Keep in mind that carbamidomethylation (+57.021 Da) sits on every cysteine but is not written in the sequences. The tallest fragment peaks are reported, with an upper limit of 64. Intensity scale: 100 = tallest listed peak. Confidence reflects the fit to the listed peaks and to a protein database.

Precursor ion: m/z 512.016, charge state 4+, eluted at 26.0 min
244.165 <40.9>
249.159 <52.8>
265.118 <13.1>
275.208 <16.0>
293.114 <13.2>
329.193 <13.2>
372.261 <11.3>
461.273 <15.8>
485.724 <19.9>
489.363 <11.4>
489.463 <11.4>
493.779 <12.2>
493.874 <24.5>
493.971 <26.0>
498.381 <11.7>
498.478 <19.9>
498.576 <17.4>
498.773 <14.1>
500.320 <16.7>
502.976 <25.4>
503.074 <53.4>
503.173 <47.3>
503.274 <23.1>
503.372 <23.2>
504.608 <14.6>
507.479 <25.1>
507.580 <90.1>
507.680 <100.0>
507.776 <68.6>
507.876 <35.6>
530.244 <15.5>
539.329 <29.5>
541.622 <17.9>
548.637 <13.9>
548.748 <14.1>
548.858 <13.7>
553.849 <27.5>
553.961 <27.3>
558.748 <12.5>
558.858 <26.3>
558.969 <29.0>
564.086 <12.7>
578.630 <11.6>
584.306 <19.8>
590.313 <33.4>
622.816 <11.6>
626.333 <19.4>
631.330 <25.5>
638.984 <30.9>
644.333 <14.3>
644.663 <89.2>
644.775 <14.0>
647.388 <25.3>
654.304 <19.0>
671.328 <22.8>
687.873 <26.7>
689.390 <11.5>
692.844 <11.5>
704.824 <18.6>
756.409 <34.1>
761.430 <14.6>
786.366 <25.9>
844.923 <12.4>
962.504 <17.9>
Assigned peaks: [(244.165, "y(2) +PK"), (372.261, "y(3) +K"), (500.320, "y(4) +Q"), (647.388, "y(5) +F"), (761.430, "y(6) +N"), (962.504, "y(8) +SN"), (631.330, "y(10)^2 +GK(+114.04)"), (687.873, "y(11)^2 +L"), (756.409, "y(12)^2 +H"), (504.608, "y(12)^3"), (590.313, "y(14)^3 +EQ"), (644.663, "y(15)^3 +Y"), (622.816, "y(10)-17^2"), (249.159, "a(2)")]
Rank 1: LYEQHLGK(+114.04)SNNFQKPK
Probability correct: 0.90
Order not fixed by the main ion series: E3-Q4, G7-K8, S9-N10, P15-K16

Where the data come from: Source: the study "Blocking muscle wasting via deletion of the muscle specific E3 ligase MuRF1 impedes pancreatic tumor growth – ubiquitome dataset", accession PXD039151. Sample organism: Mus musculus. Sample details: material: tibialis anterior muscle (pooled); extract: diGly (K-ε-GG) ubiquitin remnant peptide enrichment. For digestion, trypsin was used. The mass spectrometer used was Orbitrap Fusion Lumos, with HCD as the fragmentation method.